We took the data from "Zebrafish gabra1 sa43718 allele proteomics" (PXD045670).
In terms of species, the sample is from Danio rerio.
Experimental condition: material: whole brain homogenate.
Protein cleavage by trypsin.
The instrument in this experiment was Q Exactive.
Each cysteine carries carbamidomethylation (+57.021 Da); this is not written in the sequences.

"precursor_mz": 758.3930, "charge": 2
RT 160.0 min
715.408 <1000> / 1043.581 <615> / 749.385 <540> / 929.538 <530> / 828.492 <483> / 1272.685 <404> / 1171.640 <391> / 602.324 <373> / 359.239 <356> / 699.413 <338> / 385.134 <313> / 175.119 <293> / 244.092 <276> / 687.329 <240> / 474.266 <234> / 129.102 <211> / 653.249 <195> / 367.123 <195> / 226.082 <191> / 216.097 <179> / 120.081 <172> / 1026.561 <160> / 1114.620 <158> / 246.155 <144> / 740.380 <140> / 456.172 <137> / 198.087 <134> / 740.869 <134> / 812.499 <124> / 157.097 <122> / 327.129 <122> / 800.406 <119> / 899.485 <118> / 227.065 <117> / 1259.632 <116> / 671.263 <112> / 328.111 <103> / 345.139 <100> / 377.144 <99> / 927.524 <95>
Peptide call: QDTGANTILQDIAR
Match probability: 99%
PTMs: none
Calculated mass: 1514.7689 Da
Mass error: +1.7 ppm
Cleavages seen: 12 of 13
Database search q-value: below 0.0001
Taxon: Danio rerio
Order taken from the database: Q1-D2
Marked peaks:
175.12,y1
216.10,a2
226.08,b2-H2O
227.07,b2-NH3
244.09,b2
246.16,y2
327.13,b3-H2O
328.11,b3-NH3
345.14,b3
359.24,y3
385.13,b4-NH3
456.17,b5-NH3
474.27,y4
602.32,y5
671.26,b7-NH3
715.41,y6
749.39,prec-H2O 2+
828.49,y7
929.54,y8
1026.56,y9-NH3
1043.58,y9
1114.62,y10
1171.64,y11
1272.69,y12